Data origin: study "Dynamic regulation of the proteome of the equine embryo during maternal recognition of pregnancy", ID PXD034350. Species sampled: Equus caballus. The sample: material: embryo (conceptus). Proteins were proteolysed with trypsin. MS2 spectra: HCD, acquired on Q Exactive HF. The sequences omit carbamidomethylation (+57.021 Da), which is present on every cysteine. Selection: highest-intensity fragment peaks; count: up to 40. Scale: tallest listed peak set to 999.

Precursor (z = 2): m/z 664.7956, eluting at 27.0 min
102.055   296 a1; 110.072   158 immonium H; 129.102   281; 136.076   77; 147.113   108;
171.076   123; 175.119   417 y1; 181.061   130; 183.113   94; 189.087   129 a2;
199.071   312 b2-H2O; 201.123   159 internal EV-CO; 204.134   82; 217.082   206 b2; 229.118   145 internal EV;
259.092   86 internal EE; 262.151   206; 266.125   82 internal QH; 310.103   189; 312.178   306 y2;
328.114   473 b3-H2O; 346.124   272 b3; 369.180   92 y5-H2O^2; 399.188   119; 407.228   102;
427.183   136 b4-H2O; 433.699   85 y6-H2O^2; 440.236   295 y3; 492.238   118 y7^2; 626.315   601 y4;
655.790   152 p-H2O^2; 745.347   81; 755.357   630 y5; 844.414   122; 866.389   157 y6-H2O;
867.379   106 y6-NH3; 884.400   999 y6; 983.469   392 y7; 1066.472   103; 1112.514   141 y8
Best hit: ESEVEEWQHR
Chance of being right: 99%
Mods: none | Cleavages seen: 8 of 9 | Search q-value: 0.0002 | Taxon: Equus caballus | Order taken from the database: E1-S2